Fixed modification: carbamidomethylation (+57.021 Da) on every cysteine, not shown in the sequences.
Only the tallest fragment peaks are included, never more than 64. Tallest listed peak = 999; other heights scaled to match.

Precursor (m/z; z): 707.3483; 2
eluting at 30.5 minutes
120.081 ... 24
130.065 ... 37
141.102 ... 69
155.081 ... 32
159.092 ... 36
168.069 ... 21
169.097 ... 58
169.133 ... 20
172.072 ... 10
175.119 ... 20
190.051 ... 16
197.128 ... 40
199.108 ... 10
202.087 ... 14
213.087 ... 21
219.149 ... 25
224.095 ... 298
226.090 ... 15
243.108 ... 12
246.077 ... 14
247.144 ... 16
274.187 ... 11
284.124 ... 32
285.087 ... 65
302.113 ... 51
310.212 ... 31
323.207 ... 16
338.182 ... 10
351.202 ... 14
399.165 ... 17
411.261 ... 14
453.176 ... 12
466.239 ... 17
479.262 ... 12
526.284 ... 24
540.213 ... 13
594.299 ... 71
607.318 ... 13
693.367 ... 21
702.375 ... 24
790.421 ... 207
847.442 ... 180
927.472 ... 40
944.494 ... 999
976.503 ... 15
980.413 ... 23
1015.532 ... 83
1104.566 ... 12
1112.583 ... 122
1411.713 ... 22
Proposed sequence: WDPAPGPVQQYR (very high, 99%)
Backbone bonds with an ion: 10 of 11
From protein: Collagen alpha-1(XII) chain (Col12a1, Q60847)
Protein positions: 1956-1967
Neutral mass: 1412.682 Da
Annotated peaks: {"y1": 175.119, "y2": 338.182, "y3": 466.239, "y4": 594.299, "y5": 693.367, "y6": 790.421, "y7": 847.442, "y8": 944.494, "y9": 1015.532, "y10": 1112.583, "b2": 302.113, "b3": 399.165, "y8-NH3": 927.472, "PA-CO internal": 141.102, "PG internal": 155.081, "PA internal": 169.097, "PV-CO internal": 169.133, "PV internal": 197.128, "DP internal": 213.087, "DPA internal": 284.124, "PGPV internal": 351.202, "PGPVQ internal": 479.262, "PGPVQQ internal": 607.318, "immonium W": 159.092}

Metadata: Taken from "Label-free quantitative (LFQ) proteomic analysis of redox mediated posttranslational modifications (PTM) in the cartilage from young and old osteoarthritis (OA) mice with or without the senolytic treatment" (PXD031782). Organism of origin: Mus musculus. Conditions of this sample: strain: C57BL/6; material: knee joint cartilage; health: osteoarthritis (anterior cruciate ligament transection). Protease used: trypsin. Tandem mass spectra were obtained on Q Exactive HF.